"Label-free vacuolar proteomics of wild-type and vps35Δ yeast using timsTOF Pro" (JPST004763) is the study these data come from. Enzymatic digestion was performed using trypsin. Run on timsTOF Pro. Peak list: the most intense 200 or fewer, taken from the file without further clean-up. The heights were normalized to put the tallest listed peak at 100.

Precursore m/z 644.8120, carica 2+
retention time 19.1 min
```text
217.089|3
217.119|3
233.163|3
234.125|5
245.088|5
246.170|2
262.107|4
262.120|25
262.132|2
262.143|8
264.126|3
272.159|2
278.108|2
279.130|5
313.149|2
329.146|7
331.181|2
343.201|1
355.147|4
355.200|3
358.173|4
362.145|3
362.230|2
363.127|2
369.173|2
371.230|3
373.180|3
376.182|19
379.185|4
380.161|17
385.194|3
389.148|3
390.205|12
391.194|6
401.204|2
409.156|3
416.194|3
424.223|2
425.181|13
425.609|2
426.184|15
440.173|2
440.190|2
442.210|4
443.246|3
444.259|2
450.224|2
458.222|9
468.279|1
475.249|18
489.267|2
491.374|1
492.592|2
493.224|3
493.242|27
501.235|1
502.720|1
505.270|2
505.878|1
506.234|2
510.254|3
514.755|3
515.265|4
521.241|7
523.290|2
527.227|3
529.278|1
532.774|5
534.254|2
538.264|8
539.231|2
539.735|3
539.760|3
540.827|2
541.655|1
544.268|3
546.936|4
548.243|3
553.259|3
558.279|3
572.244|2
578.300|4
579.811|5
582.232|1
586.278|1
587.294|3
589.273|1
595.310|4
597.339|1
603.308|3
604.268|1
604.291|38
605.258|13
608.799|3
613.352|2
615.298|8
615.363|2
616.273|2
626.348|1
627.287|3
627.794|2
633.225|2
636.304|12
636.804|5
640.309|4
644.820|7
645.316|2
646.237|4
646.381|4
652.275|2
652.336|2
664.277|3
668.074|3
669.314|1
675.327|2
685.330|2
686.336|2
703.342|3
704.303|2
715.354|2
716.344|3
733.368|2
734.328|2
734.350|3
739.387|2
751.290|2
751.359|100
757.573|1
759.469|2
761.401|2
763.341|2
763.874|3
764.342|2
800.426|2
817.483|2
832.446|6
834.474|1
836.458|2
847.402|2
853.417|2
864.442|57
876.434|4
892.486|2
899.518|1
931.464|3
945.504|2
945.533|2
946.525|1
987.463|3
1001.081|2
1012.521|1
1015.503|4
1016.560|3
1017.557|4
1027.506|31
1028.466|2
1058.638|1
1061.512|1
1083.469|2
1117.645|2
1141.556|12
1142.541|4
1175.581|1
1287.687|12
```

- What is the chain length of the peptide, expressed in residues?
  Number of residues: 10.

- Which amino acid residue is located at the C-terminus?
  It is lysine (K).

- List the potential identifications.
  FNYLFEVNDK
Probability correct: 0.99

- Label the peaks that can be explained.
  234.125: a_2
245.088: b_2-NH3
262.120: b_2
262.143: y_2
329.146: int(VND)
358.173: y_3-H2O
376.182: y_3
391.194: int(NYL)
424.223: int(YLF)
425.181: b_3
458.222: y_4-NH3
475.249: y_4
489.267: int(LFEV)
521.241: b_4-NH3
538.264: b_4
586.278: y_5-H2O
604.291: y_5
636.304: precursor-NH3^2+
636.804: precursor-NH3^2+ isotope
685.330: b_5
734.328: y_6-NH3
751.359: y_6
864.442: y_7
1027.506: y_8
1141.556: y_9

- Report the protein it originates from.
  Mitochondrial import inner membrane translocase subunit TIM16 (PAM16, P42949), residues 80 to 89.

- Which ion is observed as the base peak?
  m/z 751.359 = y_6; the last 6 residues (FEVNDK), charge 1+.

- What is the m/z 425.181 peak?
  You are looking at b_3 at m/z 425.181, which corresponds to the first 3 residues (FNY), charge 1+.